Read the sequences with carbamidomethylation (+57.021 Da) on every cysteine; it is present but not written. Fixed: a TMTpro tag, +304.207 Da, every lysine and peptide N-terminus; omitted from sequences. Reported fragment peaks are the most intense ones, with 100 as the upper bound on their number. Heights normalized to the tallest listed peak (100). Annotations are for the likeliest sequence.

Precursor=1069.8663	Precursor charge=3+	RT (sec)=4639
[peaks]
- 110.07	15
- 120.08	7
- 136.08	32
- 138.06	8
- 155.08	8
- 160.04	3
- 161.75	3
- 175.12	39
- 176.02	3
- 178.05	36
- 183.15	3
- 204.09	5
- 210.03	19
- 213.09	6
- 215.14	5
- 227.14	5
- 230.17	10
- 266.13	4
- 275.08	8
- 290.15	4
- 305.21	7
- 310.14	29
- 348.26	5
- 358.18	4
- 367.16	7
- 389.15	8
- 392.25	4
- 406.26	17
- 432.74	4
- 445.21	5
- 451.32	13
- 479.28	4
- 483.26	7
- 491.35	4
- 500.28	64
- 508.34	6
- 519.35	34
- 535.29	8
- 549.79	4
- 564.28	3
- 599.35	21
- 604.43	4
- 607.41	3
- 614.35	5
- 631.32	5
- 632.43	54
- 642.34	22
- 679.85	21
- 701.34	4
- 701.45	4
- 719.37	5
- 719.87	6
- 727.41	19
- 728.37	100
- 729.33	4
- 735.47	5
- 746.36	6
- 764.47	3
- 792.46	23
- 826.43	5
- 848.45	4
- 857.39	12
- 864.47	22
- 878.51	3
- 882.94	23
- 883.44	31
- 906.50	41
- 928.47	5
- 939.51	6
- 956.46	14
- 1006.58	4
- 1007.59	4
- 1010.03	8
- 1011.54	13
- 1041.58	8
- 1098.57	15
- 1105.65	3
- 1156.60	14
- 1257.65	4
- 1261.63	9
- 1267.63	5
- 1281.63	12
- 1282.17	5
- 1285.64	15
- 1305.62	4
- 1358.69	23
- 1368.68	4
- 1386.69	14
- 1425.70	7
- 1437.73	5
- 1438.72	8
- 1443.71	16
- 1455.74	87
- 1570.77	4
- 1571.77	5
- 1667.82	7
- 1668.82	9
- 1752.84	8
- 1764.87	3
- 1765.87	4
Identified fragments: y1 175.12 | y2 290.15 | y4 500.28 | y5 599.35 | y6 727.41 | y7 864.47 | y7++ 432.74 | y8 1011.54 | y9 1098.57 | y9++ 549.79 | y10 1261.63 | y10++ 631.32 | y11 1358.69 | y11++ 679.85 | y12 1455.74 | y12++ 728.37 | y13 1570.77 | y14 1667.82 | y15 1764.87 | y15++ 882.94 | b1 406.26 | b2 519.35 | b3 632.43 | b4 792.46 | b5 906.50 | b7 1156.60 | b8 1285.64 | b9 1386.69 | b10 1443.71 | b13 1752.84 | y4-NH3 483.26 | y12-H2O 1437.73 | y12-NH3 1438.72 | y12-H2O++ 719.37 | b8-H2O 1267.63 | b9-H2O 1368.68 | b10-H2O 1425.70 | a2 491.35 | a3 604.43 | a4 764.47 | a5 878.51 | a8 1257.65 | internal-GP 155.08 | internal-PD 213.09 | internal-HQ 266.13 | internal-CN 275.08 | internal-PPD 310.14 | internal-PPY 358.18 | internal-GPPD 367.16 | internal-PPYS 445.21 | internal-PPYSFH 729.33 | imm H 110.07 | imm F 120.08 | imm Y 136.08 | cleaved tag 305.21 | y12-H2O++ isotope 719.87 | y15++ isotope 883.44 | y13 isotope 1571.77 | y14 isotope 1668.82 | y15 isotope 1765.87
Best match: TIICNYSETGPPDPPYSFHQVPIDR
Posterior probability: 99%
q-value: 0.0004 | Protein match: Potassium voltage-gated channel subfamily KQT member 3 (Kcnq3, Q8K3F6) | Position in protein: 683-707 | Precursor neutral mass: 3206.577 Da | Order taken from the database: Y6-S7, P22-I23

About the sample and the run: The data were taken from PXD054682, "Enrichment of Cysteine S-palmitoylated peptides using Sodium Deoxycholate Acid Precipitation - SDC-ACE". The study's record names Acyrthosiphon pisum and Mus musculus. Experimental condition: material: tissue membrane protein fraction (pooled TMT mix of six tissues); tmt channels: kidney, heart, brain, liver, brown adipose tissue, white adipose tissue (2 replicates each), tissue mixture; extract: SDC-ACE enriched de-palmitoylated peptides; method: TMTpro labelling, high pH RP fractionation, Orbitrap Exploris 480, HCD; fraction: high pH fraction 04. The sample was digested using trypsin. Fragmentation was done with HCD.